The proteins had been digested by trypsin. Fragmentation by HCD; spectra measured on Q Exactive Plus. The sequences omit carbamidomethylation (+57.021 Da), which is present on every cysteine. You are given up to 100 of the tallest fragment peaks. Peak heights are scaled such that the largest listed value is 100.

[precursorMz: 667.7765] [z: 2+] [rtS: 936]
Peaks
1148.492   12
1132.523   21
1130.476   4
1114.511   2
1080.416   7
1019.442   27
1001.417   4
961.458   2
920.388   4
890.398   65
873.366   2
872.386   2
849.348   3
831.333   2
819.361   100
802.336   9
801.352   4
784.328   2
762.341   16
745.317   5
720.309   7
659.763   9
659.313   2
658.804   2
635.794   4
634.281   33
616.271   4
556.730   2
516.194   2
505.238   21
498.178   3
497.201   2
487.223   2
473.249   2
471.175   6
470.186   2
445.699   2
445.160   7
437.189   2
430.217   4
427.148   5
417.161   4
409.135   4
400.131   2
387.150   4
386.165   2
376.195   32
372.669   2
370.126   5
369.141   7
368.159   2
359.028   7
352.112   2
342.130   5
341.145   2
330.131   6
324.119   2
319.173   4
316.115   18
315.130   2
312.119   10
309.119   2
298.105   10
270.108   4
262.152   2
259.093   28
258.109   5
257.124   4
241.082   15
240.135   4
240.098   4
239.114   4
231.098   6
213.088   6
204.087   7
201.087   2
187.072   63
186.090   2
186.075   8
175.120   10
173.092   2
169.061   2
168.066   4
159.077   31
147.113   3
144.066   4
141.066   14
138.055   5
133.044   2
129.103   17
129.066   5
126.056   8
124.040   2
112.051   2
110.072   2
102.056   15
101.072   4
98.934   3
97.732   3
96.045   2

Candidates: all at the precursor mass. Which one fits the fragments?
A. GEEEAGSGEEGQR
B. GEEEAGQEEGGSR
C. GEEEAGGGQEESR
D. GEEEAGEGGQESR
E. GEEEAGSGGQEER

B, namely GEEEAGQEEGGSR.

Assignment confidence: 0.99
Assignments: 101.072 -> immonium Q, 102.056 -> immonium E, 129.066 -> AG internal, 159.077 -> a2, 169.061 -> b2-H2O, 173.092 -> EA-CO internal, 175.120 -> y1, 187.072 -> b2, 201.087 -> EA internal, 231.098 -> EE-CO internal, 240.098 -> QE-H2O internal, 241.082 -> EE-H2O internal, 257.124 -> AGQ internal, 258.109 -> QE internal, 259.093 -> EE internal, 262.152 -> y2, 298.105 -> b3-H2O, 312.119 -> EEA-H2O internal, 315.130 -> GQE internal, 316.115 -> b3, 319.173 -> y3, 330.131 -> EEA internal, 369.141 -> QEE-H2O internal, 372.669 -> y7-H2O^2+, 376.195 -> y4, 386.165 -> EAGQ internal, 387.150 -> QEE internal, 417.161 -> a4, 427.148 -> b4-H2O, 437.189 -> y9-NH3^2+, 445.160 -> b4, 445.699 -> y9^2+, 487.223 -> y5-H2O, 505.238 -> y5, 516.194 -> b5, 616.271 -> y6-H2O, 634.281 -> y6, 745.317 -> y7-NH3, 762.341 -> y7, 801.352 -> y8-H2O, 802.336 -> y8-NH3, 819.361 -> y8, 872.386 -> y9-H2O, 873.366 -> y9-NH3, 890.398 -> y9, 1019.442 -> y10, 1130.476 -> y11-H2O, 1148.492 -> y11